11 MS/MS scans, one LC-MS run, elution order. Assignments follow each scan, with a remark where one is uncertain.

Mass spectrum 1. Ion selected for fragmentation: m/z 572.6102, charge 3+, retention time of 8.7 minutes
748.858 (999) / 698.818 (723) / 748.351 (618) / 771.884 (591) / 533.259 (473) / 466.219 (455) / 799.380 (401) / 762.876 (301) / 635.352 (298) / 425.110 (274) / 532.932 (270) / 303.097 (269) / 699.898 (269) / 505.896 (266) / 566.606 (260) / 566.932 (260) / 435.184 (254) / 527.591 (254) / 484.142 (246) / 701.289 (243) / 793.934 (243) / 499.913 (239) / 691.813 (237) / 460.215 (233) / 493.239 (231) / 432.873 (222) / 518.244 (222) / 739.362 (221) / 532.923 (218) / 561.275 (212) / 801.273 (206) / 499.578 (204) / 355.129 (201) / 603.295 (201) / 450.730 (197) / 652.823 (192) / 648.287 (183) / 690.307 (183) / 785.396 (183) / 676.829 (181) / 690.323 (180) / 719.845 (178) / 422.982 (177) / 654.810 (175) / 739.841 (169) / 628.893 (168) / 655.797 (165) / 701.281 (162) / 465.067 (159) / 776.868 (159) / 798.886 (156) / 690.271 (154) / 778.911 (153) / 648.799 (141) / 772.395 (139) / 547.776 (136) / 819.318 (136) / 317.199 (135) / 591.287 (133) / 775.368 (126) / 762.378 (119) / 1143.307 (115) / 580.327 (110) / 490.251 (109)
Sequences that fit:
1. (ac)-MEEQQRARSHTVTT: 85%
Species: Mus musculus; Neutral mass: 1714.809 Da
Explained peaks:
  303.097 b2
  566.606 p-H2O 3+
  566.932 p-NH3 3+
  648.287 b10 2+
  690.307 b11-NH3 2+
  698.818 b11 2+
  739.362 b12-H2O 2+
  739.841 b12-NH3 2+
  748.351 b12 2+
  748.858 b12 2+ M+1
  762.876 y13-H2O 2+
  771.884 y13 2+
  798.886 b13 2+

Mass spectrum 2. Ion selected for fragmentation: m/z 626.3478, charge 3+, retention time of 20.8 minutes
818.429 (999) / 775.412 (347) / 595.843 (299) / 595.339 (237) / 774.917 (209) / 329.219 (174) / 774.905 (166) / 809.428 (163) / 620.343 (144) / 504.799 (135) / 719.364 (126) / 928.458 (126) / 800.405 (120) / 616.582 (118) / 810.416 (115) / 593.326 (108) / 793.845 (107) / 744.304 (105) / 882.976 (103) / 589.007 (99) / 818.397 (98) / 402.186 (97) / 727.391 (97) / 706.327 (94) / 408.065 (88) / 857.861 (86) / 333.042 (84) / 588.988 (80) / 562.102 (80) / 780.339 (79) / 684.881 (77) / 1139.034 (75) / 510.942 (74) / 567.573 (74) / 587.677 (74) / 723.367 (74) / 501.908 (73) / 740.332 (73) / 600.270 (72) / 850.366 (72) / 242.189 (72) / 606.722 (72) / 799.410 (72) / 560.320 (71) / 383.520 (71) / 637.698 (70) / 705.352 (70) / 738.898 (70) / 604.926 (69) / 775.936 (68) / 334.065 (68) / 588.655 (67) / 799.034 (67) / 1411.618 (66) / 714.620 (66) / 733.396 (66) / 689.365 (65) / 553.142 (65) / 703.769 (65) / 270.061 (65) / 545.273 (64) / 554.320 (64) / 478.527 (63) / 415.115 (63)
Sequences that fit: no reliable match
Neutral mass: 1876.022 Da

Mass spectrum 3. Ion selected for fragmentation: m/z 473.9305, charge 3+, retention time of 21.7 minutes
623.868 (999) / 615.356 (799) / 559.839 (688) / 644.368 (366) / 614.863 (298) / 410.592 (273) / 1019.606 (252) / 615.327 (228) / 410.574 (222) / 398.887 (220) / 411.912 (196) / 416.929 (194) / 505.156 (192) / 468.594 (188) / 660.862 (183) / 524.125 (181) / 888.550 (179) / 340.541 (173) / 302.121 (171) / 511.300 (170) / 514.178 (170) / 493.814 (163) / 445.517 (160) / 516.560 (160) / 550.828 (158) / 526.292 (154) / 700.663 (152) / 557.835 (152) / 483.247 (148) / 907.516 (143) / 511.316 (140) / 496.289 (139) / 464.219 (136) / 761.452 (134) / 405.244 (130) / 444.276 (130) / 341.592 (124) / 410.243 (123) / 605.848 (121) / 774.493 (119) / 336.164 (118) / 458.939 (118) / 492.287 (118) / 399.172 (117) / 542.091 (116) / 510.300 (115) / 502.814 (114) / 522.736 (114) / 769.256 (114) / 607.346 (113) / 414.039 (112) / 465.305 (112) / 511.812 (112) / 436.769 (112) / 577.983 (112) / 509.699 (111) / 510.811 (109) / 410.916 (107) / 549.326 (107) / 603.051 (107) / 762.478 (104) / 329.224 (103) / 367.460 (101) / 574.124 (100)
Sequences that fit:
1. (ac)-MQVLTKRYPKN: 75%
Neutral mass: 1418.770 Da
Explained peaks:
  302.121 b2
  340.541 y8 3+
  510.300 y8 2+
  550.828 y9-H2O 2+
  559.839 y9 2+
  614.863 y10-H2O 2+
  615.327 b5
  615.356 y10-NH3 2+
  623.868 y10 2+
  644.368 b10 2+
  1019.606 y8

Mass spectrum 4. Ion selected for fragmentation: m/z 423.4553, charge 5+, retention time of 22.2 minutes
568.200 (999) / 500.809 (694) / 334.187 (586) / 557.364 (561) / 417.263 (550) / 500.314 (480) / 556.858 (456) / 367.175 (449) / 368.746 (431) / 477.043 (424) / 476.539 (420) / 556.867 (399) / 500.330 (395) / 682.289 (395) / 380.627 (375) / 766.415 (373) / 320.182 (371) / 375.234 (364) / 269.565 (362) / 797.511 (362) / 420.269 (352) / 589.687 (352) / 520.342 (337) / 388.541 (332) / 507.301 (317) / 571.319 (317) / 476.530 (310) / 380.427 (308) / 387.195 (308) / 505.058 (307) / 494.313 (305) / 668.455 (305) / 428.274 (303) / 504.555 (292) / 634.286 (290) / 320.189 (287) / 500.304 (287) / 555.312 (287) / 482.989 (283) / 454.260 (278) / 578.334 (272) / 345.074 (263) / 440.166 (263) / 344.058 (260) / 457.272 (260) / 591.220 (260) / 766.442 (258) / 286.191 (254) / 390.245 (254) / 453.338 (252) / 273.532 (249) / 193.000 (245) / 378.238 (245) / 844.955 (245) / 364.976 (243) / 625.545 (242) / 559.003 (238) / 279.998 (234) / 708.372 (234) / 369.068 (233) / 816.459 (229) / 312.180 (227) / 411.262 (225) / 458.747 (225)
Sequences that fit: no reliable match
Neutral mass: 2112.240 Da

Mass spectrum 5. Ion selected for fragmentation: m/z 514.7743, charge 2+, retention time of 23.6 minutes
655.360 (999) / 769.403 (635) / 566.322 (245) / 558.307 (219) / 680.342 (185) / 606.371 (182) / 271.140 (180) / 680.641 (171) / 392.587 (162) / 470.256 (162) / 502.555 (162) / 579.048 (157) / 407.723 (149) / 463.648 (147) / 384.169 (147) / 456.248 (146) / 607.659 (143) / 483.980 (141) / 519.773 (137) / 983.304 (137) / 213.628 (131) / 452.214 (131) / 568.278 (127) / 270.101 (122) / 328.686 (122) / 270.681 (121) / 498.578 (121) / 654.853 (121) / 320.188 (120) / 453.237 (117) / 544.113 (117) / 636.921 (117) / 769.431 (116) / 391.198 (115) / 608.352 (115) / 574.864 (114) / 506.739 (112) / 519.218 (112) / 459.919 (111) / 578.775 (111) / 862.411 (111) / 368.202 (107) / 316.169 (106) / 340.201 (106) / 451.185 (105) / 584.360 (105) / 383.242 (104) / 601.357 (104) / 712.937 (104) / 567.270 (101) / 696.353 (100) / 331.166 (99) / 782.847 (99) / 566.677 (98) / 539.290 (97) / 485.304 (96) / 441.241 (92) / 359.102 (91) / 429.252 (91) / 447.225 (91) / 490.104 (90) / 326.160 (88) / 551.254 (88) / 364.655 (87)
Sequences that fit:
1. MKNPFAHLA: 95%
Species: Mus musculus; Neutral mass: 1027.534 Da
Explained peaks:
  316.169 int PFA
  340.201 y3
  558.307 y5
  655.360 y6
  769.403 y7

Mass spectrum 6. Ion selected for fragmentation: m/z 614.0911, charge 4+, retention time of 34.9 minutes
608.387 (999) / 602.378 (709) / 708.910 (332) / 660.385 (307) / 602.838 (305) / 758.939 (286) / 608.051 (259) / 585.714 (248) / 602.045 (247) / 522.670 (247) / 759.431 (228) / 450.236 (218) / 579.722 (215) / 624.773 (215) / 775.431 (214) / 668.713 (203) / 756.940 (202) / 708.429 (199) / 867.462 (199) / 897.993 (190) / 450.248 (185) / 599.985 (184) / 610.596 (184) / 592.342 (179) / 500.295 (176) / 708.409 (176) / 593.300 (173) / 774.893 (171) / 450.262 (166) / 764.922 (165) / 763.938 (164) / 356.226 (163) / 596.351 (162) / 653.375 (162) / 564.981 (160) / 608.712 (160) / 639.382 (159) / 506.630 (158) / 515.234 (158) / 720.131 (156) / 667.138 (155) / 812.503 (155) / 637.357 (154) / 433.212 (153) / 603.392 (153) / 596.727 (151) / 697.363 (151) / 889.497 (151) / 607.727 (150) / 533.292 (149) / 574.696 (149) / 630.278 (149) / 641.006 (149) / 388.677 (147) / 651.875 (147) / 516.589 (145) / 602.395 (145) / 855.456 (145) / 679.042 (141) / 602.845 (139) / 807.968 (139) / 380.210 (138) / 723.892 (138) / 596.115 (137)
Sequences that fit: unknown
Neutral mass: 2452.335 Da

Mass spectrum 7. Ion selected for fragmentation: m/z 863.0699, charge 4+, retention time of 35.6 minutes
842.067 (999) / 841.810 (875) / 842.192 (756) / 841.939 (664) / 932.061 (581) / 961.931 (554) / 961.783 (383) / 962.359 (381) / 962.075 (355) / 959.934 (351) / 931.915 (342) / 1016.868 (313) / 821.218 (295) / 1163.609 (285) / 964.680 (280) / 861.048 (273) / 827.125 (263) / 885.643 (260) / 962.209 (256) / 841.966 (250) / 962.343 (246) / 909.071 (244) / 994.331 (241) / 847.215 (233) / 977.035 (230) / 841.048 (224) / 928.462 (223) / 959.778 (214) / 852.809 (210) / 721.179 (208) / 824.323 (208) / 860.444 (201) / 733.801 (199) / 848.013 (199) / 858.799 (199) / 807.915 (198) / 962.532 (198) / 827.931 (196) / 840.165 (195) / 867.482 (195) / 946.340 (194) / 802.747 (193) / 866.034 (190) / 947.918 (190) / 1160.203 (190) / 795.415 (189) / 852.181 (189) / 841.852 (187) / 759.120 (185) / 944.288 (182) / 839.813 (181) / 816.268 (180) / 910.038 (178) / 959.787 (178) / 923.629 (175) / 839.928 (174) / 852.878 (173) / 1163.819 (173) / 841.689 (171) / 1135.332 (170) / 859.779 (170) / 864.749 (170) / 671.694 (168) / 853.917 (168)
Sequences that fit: unknown
Neutral mass: 3448.250 Da

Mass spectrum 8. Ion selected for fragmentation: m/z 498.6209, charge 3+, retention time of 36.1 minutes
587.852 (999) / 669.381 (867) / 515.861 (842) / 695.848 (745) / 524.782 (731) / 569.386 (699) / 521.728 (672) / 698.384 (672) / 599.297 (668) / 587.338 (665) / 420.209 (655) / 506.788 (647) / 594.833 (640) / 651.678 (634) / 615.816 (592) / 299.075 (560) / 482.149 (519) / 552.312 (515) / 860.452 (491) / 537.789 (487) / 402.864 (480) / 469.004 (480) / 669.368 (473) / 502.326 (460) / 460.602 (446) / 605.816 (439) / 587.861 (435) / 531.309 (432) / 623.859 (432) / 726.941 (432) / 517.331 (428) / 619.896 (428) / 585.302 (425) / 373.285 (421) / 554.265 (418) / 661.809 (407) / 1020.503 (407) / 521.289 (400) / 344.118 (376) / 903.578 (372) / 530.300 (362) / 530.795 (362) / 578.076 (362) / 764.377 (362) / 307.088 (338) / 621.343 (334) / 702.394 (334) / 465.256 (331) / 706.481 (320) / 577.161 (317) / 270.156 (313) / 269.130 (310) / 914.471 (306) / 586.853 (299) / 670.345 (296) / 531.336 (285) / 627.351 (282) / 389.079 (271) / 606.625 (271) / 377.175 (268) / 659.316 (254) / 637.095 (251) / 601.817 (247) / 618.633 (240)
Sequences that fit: none found
Neutral mass: 1492.841 Da

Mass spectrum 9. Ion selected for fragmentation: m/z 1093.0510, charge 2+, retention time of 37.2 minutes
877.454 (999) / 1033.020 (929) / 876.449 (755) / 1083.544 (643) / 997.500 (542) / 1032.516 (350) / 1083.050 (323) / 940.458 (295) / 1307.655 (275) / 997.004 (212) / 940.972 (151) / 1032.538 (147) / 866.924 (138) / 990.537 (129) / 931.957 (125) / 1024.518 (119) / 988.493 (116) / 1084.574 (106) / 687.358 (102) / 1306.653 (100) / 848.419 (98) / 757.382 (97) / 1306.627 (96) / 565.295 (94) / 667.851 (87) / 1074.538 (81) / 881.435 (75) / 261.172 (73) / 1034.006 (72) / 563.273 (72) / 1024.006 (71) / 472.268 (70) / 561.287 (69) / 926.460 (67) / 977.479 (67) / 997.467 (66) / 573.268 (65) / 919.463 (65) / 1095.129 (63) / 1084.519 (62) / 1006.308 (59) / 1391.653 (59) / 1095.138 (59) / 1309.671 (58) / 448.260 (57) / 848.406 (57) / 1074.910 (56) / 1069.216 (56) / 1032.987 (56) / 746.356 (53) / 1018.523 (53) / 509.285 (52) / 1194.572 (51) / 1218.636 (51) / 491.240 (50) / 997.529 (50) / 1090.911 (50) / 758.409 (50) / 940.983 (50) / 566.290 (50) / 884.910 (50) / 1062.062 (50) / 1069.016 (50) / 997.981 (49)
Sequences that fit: not identified
Neutral mass: 2184.087 Da

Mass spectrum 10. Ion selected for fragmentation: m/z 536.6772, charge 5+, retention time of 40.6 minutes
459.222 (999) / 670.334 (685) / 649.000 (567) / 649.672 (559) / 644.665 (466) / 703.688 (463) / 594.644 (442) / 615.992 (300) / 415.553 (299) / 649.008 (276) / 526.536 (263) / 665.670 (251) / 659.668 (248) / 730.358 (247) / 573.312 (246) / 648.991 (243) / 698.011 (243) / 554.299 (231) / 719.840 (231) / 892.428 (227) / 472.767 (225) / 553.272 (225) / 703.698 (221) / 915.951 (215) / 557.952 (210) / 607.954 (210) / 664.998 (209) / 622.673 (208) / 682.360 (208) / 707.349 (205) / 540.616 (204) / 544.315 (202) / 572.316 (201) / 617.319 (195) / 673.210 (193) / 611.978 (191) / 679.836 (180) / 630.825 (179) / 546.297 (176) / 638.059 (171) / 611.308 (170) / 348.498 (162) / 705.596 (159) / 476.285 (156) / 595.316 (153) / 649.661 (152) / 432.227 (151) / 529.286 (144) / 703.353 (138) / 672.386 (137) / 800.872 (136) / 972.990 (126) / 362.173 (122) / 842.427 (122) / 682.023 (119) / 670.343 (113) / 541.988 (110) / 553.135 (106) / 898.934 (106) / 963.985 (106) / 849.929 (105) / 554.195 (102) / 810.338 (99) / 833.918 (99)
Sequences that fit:
1. M(ox)TLPSENKHVYPRNYIVNKRCT: 35%
Neutral mass: 2678.350 Da
Explained peaks:
  362.173 b3
  459.222 b4
  682.360 y11 2+
  703.353 y6-NH3
  707.349 b12 2+
  833.918 b14-NH3 2+
  842.427 b14 2+

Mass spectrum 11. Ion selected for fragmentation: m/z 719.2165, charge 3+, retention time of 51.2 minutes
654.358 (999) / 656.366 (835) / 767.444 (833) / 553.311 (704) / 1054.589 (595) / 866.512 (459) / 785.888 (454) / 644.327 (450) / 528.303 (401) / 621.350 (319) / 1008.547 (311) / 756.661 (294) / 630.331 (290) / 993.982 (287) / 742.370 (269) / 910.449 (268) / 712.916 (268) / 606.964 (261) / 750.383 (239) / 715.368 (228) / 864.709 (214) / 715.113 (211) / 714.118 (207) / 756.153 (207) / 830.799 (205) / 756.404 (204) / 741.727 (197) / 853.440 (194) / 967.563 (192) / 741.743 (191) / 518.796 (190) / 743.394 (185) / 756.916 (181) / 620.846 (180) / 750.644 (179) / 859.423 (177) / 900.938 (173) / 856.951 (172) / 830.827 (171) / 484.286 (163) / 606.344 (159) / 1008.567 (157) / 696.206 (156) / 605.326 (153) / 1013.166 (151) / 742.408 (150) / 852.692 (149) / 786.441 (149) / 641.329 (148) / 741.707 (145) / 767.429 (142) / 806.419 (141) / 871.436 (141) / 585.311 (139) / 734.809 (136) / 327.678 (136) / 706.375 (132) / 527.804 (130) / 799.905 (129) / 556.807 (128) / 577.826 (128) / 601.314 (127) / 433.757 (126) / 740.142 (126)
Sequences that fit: no peptide assigned
Neutral mass: 2154.628 Da

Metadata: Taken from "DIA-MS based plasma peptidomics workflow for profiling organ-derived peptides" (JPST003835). Material from Mus musculus was analysed. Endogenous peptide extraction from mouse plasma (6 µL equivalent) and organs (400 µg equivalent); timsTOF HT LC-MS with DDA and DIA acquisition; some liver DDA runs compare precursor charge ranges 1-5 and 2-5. Experimental condition: material: liver; extract: endogenous peptide extract. Enzyme: none (no digestion step). Acquisition was done on timsTOF HT.